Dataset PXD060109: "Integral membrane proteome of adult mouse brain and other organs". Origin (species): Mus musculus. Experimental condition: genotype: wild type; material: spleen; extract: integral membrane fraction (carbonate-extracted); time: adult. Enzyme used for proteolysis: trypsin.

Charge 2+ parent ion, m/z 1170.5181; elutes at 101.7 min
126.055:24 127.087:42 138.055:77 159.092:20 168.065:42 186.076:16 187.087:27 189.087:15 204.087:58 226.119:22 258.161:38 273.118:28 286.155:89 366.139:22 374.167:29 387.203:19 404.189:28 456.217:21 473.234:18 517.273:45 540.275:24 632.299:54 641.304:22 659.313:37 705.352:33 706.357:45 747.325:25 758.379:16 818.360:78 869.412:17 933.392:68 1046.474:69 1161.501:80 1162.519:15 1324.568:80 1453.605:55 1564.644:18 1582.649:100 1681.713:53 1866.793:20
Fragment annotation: 404.189 is y3+ +NS(+27.99)R, 517.273 is y4+ +I, 632.299 is y5+ +D, 747.325 is y6+ +D, 818.360 is y7+ +A, 933.392 is y8+ +D, 1046.474 is y9+ +L, 1161.501 is y10+ +D, 1324.568 is y11+ +Y, 1453.605 is y12+ +E, 1582.649 is y13+ +E, 1681.713 is y14+ +V, 1866.793 is y16+ +GQ, 286.155 is b2+ +VW, 387.203 is b3+ +T, 659.313 is b6+ +SGQ, 758.379 is b7+ +V, 273.118 is y2-NH3+, 1564.644 is y13-H2O+, 641.304 is b6-H2O+, 869.412 is b8-H2O+, 258.161 is a2+, 189.087 is int. TS, 374.167 is int. TSGQ, 159.092 is imm. W
Likeliest peptide: VWTSGQVEEYDLDADDINS(+27.99)R - 85%
Calculated monoisotopic mass: 2339.0190 Da
Precursor mass error: +1.1 ppm
Source protein: Aquaporin-1 (Aqp1, Q02013)
Residues: 244-263
Observed mass: 2339.022 Da
Stretches of unproven order: V1-W2, G5-Q6, N18-R20